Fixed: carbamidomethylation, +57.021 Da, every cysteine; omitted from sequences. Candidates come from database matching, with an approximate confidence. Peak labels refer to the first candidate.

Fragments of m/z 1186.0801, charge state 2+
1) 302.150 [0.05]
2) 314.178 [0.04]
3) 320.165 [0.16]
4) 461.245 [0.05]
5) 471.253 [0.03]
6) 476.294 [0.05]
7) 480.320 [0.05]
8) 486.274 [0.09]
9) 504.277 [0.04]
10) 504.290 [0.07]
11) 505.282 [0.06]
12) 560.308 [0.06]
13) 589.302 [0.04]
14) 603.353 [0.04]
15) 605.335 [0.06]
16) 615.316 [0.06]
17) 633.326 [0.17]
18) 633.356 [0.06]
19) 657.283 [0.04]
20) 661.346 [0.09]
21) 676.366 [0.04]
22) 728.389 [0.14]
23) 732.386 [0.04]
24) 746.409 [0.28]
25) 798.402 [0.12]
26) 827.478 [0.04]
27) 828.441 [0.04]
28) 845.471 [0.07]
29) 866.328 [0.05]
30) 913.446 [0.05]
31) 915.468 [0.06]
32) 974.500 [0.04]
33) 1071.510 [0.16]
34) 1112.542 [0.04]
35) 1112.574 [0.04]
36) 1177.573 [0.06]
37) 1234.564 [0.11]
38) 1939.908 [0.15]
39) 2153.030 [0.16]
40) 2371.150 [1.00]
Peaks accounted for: 302.15 [b3-H2O], 320.17 [b3], 486.27 [b5-H2O], 504.28 [b5], 615.32 [b6-H2O], 633.33 [b6], 661.35 [y6], 728.39 [b7-H2O], 746.41 [b7], 798.40 [y7], 827.48 [b8-H2O], 845.47 [b8], 913.45 [y8], 1071.51 [y10], 1112.54 [y20 2+], 1177.57 [precursor-NH3 2+], 1234.56 [y11], 2153.03 [y19], 2371.15 [precursor]
Proposed peptide: FATLAELVEYYTGDHGTLQDK
Estimated confidence: 99%
Modified residues: none
Chemical formula: C107H159N25O36
Error: +3.2 ppm
Bond coverage: 12 of 20
Stretches of unproven order: L4-A5, E9-Y10, T12-G13, G16-K21

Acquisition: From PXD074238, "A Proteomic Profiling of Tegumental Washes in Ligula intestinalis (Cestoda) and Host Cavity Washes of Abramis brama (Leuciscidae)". The study characterises the host–parasite interface between Ligula intestinalis plerocercoids and their fish host, the common bream. Proteomes of tegumental washes from the parasite surface and of body cavity washes from infected and uninfected bream were compared, with each sample run in duplicate. Sample conditions: extract: PBS wash with protease inhibitors. Protease for the digest: trypsin. The measurements were made on timsTOF Pro.